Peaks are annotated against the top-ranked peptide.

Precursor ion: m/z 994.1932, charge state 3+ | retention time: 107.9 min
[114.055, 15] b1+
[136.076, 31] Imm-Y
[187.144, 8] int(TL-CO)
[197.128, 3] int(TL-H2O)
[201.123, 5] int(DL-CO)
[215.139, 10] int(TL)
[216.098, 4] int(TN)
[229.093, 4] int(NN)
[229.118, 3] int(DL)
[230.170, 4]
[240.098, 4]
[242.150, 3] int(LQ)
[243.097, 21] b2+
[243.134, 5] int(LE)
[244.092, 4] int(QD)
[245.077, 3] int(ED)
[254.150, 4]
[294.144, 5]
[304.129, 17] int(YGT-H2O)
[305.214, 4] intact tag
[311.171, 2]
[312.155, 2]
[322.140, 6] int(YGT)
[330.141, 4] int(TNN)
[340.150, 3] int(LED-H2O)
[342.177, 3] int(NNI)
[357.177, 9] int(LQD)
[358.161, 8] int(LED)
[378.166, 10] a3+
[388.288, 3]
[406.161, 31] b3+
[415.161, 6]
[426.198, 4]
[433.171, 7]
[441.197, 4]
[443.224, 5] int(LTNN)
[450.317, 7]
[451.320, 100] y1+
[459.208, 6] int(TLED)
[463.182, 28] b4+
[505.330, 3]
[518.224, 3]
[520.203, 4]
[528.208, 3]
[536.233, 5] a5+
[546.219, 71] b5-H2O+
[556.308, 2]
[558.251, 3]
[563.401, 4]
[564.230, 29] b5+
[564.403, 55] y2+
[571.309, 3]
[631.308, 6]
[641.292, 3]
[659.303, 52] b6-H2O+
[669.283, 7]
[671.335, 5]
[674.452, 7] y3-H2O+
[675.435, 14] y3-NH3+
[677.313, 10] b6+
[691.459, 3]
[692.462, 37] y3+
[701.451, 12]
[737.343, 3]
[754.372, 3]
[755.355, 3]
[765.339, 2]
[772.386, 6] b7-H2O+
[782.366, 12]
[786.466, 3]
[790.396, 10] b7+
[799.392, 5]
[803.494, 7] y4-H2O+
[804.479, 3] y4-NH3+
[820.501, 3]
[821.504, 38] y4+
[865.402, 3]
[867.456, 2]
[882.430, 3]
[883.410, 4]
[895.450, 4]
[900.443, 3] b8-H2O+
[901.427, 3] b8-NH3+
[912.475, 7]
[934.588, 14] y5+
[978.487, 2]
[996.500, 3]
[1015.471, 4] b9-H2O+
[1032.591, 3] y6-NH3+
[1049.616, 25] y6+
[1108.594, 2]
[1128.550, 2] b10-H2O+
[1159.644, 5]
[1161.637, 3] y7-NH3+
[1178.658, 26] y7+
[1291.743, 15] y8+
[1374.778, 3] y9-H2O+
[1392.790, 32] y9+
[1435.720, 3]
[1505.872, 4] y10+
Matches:
* [+42.0106]-AEYGTLLQDLTNNITLEDLEQLK[+304.2071] (99%)
Molecular formula: C125[13C]7H215N29[15N]2O46; Theoretical neutral mass: 2979.5613 Da; Precursor error: -1.2 ppm; Matched intensity: 82%; Cleavages seen: 17 of 22; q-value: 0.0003; Source protein: Astrocytic phosphoprotein PEA-15 (Pea15, Q5U318); Species: Rattus norvegicus; Measured neutral mass: 2979.558 Da; Residues the ladder does not order: Q8-N13

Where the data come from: Sampled organism(s): Rattus norvegicus. Recorded for this sample: material: hippocampus; time: young adult (8 weeks old at start); tmt mix: ethanol gavage and water gavage rats; fraction: 21. The digestion used trypsin. The mass spectrometer was Q Exactive HF.